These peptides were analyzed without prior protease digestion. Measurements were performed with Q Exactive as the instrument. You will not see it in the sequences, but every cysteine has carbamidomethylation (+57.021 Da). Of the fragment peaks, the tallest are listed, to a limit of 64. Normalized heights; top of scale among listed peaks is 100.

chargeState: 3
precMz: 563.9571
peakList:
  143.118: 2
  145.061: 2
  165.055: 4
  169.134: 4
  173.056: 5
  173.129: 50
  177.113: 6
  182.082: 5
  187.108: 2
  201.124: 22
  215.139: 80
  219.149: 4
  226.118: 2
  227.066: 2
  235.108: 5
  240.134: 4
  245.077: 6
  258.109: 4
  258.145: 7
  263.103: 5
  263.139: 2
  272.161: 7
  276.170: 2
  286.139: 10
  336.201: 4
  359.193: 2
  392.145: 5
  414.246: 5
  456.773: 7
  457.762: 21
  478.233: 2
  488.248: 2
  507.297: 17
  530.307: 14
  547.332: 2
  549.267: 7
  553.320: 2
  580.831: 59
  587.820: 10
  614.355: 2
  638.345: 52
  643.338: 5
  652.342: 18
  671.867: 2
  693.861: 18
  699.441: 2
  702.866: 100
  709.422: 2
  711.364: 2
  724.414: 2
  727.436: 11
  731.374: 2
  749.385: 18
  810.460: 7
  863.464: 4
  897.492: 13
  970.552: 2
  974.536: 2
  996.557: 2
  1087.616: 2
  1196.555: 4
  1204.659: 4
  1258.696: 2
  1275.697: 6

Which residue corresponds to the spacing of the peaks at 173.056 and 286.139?
With a residue mass of 113.084, leucine or isoleucine (L/I) matches the gap of 113.083.

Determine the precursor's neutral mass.
Evaluating 3 × (m/z − 1.00728) gives 1688.849 Da.

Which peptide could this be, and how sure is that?
1) DGIEDFVSGVPRAART (99%)

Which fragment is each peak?
145.061 is a(2); 173.056 is b(2); 187.108 is VS internal; 227.066 is ED-H2O internal; 235.108 is DF-CO internal; 245.077 is ED internal; 258.145 is a(3); 263.103 is DF internal; 276.170 is y(2); 286.139 is b(3); 336.201 is y(6)++; 392.145 is EDF internal; 414.246 is y(8)++; 457.762 is y(9)++; 507.297 is y(10)++; 580.831 is y(11)++; 638.345 is y(12)++; 693.861 is y(13)-H2O++; 702.866 is y(13)++; 810.460 is y(8)-NH3; 897.492 is y(9)-NH3; 996.557 is y(10)-NH3

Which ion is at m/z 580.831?
m/z 580.831 corresponds to y(11)++, i.e. the last 11 residues (FVSGVPRAART), charge 2+.

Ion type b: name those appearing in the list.
b2 and b3.

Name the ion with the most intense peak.
The m/z 702.866 peak is y(13)++, meaning the last 13 residues (EDFVSGVPRAART), charge 2+.